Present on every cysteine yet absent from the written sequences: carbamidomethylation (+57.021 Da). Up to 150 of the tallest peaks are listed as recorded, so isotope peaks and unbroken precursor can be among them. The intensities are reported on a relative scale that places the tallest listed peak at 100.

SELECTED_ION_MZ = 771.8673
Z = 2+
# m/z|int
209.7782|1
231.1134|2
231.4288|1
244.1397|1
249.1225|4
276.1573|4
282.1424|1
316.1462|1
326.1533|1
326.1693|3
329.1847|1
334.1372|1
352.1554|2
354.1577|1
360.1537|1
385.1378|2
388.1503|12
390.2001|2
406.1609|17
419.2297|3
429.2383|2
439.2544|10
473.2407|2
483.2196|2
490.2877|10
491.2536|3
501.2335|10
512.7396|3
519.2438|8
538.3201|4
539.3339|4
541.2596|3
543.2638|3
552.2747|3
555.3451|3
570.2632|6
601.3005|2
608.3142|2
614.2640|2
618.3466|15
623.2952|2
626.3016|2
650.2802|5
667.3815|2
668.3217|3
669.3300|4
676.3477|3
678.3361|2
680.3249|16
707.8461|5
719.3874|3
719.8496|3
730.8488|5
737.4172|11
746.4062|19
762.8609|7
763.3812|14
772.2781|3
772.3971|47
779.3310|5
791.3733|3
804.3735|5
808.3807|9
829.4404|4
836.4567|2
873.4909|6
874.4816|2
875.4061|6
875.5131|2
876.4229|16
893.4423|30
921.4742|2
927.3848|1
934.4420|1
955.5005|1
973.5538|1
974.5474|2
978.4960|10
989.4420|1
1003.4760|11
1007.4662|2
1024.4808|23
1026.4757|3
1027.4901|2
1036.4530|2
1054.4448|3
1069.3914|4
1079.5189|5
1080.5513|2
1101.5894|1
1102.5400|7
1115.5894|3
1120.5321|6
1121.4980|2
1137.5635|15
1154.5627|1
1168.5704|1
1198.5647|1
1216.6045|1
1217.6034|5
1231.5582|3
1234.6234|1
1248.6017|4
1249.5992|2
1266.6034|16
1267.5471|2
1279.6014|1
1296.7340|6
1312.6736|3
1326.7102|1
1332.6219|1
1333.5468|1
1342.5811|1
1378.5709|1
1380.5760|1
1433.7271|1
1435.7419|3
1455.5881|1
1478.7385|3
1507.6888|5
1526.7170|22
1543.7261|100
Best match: EFELMM(+15.99)QQK(+86.04)EK
How sure: good, 90%
Alternatives: none found
Calculated mass: 1541.7106 Da; Intensity explained: 34%; Bonds covered: 8 of 10; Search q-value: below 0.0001; Organism: Mus musculus; Precursor neutral mass: 1541.720 Da; Order taken from the database: E1-F2, E10-K11
Peak identities: 249.1225 (a2); 276.1573 (y2); 388.1503 (b3-H2O); 390.2001 (internal-FEL); 406.1609 (b3); 490.2877 (y3); 491.2536 (a4); 501.2335 (b4-H2O); 512.7396 (y7++); 519.2438 (b4); 618.3466 (y4); 650.2802 (b5); 746.4062 (y5); 762.8609 (precursor-H2O++); 829.4404 (y6-CH4SO); 876.4229 (y6-NH3); 893.4423 (y6); 989.4420 (b8-CH4SO); 1007.4662 (y7-NH3); 1024.4808 (y7); 1120.5321 (y8-NH3); 1137.5635 (y8); 1248.6017 (y9-H2O); 1249.5992 (y9-H2O M+1); 1266.6034 (y9); 1332.6219 (b10-CH4SO)

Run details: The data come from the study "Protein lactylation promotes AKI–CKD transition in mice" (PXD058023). Sample source (organism): Mus musculus. Conditions of this sample: material: kidney. The proteins underwent trypsin digestion. Measured on timsTOF Pro. Fragment peaks have been charge-reduced to 1+ wherever their charge could be determined.